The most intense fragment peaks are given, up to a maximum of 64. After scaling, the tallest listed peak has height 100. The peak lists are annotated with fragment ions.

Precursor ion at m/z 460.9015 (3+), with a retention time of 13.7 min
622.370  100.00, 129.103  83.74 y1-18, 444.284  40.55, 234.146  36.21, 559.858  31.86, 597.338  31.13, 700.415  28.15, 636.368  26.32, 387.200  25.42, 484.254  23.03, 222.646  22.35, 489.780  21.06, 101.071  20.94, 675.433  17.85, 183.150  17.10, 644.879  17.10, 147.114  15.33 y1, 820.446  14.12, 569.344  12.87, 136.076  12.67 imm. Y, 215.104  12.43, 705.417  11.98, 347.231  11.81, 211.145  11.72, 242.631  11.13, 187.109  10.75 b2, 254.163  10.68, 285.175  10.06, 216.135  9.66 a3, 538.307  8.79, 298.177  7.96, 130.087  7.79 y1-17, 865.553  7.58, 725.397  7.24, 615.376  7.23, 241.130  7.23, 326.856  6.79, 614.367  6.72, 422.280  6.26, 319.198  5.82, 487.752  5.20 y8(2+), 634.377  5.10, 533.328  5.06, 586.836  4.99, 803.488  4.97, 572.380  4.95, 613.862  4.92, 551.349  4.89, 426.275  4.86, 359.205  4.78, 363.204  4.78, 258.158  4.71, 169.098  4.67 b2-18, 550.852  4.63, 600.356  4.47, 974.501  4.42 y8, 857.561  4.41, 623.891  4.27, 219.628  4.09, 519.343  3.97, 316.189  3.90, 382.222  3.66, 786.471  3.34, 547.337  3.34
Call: VSGYPMKENEVK
Estimated confidence: 0.90
Molecular formula: C60H97N15O20S
Calculated monoisotopic mass: 1379.6755 Da
Matched intensity: 17%
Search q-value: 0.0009
Species: Saccharomyces cerevisiae
Order not fixed by the main ion series: V1-S2, G3-Y4, P5-V11
Probable co-eluting peptide: TREPLQPRPPVKPLSK, 4+, precursor 461.53. Ions: y2 234.146, b2 258.158, y3 347.231, b3 387.200, y4 444.284, b4 484.254, y5 572.380, b5 597.338, b6 725.397, y8 865.553

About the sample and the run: The sample was obtained from Saccharomyces cerevisiae. Percoll-gradient purified mitochondria from YPGlyA-grown cells, guanidine lysis, acetone precipitation, tryptic digestion; Evosep One with Orbitrap Exploris 480, DDA positive mode; searches include phosphoadenosine (HKSTY) and phosphorylation variable modifications. Conditions of this sample: material: mitochondria; genotype: fmp40 deletion; method: Orbitrap Exploris 480, DDA positive mode. The peptides result from digestion with trypsin. The experiment used HCD for fragmentation.